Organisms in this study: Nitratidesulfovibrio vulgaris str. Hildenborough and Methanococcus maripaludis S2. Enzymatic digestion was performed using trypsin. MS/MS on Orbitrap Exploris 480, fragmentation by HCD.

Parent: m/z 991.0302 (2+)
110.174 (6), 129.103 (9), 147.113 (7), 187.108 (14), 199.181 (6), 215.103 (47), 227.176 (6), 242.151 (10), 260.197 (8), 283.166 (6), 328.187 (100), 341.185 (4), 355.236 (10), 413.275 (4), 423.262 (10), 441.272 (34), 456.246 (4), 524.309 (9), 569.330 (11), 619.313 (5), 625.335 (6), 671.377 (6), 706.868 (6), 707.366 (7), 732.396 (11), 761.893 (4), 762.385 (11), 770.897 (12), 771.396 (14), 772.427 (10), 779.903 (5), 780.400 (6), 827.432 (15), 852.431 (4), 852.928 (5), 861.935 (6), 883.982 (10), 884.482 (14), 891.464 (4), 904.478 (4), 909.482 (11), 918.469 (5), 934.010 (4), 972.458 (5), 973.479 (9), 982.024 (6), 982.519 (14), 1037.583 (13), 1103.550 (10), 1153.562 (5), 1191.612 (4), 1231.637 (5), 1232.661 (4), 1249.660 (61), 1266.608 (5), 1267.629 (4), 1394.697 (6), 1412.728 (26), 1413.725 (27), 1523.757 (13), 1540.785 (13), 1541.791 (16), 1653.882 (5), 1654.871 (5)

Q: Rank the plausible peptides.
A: DVLIQYPDKHTFTYLK 99%

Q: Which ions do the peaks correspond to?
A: y1-H2O at 129.103, y1 at 147.113, a2 at 187.108, internal-LI-CO at 199.181, b2 at 215.103, internal-LI at 227.176, internal-IQ at 242.151, y2 at 260.197, b3 at 328.187, internal-PDK at 341.185, internal-LIQ at 355.236, a4 at 413.275, y3 at 423.262, b4 at 441.272, y4 at 524.309, b5 at 569.330, y10++ at 625.335, y5 at 671.377, y11++ at 706.868, y11++ 13C at 707.366, b6 at 732.396, y12-H2O++ at 761.893, y12-NH3++ at 762.385, y12++ at 770.897, b13-NH3++ at 771.396, y6 at 772.427, b13++ at 779.903, b13++ 13C at 780.400, y13++ at 827.432, b14-H2O++ at 852.431, b14-NH3++ at 852.928, y14++ at 883.982, y14++ 13C at 884.482, y7 at 909.482, p-H2O++ at 982.024, p-NH3++ at 982.519, y8 at 1037.583, b10-H2O at 1191.612, y10 at 1249.660, y11 at 1412.728, y11 13C at 1413.725, y12-NH3 at 1523.757, y12 at 1540.785, y12 13C at 1541.791, y13 at 1653.882